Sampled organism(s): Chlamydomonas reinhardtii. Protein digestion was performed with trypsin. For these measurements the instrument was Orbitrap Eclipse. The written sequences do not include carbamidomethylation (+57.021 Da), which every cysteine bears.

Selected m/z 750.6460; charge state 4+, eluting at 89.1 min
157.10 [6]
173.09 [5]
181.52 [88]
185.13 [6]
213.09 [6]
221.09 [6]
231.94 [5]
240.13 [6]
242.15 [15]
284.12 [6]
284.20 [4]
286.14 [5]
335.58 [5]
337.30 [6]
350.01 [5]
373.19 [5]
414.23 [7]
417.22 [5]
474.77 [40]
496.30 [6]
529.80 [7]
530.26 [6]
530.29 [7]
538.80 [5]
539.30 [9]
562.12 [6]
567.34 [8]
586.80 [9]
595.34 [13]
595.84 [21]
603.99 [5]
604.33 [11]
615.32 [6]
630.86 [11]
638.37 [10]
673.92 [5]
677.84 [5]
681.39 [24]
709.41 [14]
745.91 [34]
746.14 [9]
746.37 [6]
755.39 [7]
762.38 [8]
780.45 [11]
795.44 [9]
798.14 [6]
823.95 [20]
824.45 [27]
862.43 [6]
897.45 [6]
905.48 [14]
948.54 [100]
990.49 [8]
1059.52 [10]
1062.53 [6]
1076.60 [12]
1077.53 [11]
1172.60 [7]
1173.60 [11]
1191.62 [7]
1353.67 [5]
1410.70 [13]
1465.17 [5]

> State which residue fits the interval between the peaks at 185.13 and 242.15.
The distance between the peaks is 57.02, which fits the residue mass of glycine (G), 57.02.

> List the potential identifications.
LAGMLEFLDSLYGVETALQPAAAAAHALR
Est. probability: 99%
Runners-up: none

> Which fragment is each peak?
[(948.54, "y10"), (474.77, "y10^2+"), (745.91, "y15^2+"), (824.45, "y17^2+ isotope"), (681.39, "y14^2+"), (823.95, "y17^2+"), (242.15, "b3"), (709.41, "y7"), (905.48, "y18^2+"), (1410.70, "b13"), (595.34, "y12^2+"), (1076.60, "y11"), (1077.53, "b10"), (630.86, "y13^2+"), (780.45, "y8"), (604.33, "y18^3+ isotope"), (1173.60, "b11-H2O isotope"), (638.37, "y6"), (1059.52, "b10-H2O"), (746.14, "precursor-H2O^4+"), (795.44, "y16^2+"), (567.34, "y5"), (762.38, "b7"), (990.49, "b9"), (1172.60, "b11-H2O"), (414.23, "int TALQ"), (530.29, "y11-NH3^2+"), (157.10, "int GV"), (185.13, "b2"), (615.32, "b6"), (221.09, "int YG"), (240.13, "int PAA"), (496.30, "y4"), (538.80, "y11^2+"), (1353.67, "b12"), (603.99, "y18^3+"), (286.14, "int GVE"), (373.19, "b4"), (173.09, "int TA")]

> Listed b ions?
b2, b3, b4, b6, b7, b9, b10, b12 and b13.

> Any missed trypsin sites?
The peptide contains none.

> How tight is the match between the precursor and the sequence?
Theoretical m/z 750.6469; mass error -1.2 ppm.

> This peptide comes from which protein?
Dynein heavy chain (CHLRE_01g021950v5, A0A2K3E6A9), residues 6139 to 6167.